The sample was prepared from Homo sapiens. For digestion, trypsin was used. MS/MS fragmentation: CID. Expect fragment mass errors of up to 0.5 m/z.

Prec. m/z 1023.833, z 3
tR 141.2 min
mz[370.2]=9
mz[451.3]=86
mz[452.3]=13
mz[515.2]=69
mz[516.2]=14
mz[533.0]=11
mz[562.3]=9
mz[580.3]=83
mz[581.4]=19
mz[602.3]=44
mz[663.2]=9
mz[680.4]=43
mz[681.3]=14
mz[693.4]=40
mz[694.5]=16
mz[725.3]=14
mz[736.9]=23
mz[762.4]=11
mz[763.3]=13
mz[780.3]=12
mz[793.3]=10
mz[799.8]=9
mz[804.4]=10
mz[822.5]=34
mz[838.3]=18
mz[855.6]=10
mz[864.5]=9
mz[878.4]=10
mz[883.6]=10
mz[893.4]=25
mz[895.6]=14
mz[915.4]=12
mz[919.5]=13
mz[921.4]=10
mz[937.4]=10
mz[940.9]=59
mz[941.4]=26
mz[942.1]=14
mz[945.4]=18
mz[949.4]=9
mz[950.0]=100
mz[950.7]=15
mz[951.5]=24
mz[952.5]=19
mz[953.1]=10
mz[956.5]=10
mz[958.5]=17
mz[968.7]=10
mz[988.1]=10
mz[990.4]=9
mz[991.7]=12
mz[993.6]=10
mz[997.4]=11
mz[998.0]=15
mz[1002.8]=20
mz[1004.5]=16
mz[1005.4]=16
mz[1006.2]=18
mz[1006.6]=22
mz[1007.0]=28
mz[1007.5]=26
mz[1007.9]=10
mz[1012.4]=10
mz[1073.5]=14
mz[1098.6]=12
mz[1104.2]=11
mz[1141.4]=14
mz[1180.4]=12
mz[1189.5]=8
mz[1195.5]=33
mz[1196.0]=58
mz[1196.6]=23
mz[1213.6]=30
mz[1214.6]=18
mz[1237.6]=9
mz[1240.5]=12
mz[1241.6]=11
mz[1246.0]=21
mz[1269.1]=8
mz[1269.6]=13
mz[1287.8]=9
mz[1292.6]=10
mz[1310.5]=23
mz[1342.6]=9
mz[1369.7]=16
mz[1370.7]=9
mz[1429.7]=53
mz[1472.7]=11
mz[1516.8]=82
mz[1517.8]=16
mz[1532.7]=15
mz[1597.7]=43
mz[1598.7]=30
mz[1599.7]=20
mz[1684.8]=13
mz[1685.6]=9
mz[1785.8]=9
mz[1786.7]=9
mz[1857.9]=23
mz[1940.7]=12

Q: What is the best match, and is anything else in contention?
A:
* IQQYFPSNYVEDISTADFEELEK(tmtpro): 0.99

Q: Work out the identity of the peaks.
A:
- 451.3: y1
- 580.3: y2
- 693.4: y3
- 822.5: y4
- 951.5: y5
- 1098.6: y6
- 1213.6: y7
- 1472.7: y10
- 736.9: y10++
- 793.3: y11++
- 915.4: y13++
- 1196.0: y18++
- 1269.1: y19++
- 370.2: b3
- 680.4: b5
- 864.5: b7
- 1141.4: b9
- 1240.5: b10
- 1369.7: b11
- 1597.7: b13
- 799.8: b13++
- 1684.8: b14
- 1785.8: b15
- 893.4: b15++
- 1189.5: b20++
- 1246.0: b21++
- 1310.5: b22++
- 562.3: y2-H2O
- 515.2: b4-H2O
- 452.3: y1 M+1
- 581.4: y2 M+1
- 681.3: b5 M+1
- 694.5: y3 M+1
- 1214.6: y7 M+1
- 1241.6: b10 M+1
- 1370.7: b11 M+1
- 1598.7: b13 M+1
- 1786.7: b15 M+1

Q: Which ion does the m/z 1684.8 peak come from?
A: The peak at m/z 1684.8 is b14: the first 14 residues (IQQYFPSNYVEDIS), charge 1+.

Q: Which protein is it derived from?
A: 1-phosphatidylinositol 4,5-bisphosphate phosphodiesterase gamma-2 (PLCG2, P16885), residues 815 to 837.

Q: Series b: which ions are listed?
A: b3, b5, b7, b9, b10, b11, b13, b14, b15, b20, b21 and b22.

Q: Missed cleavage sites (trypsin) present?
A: Missed cleavages: none.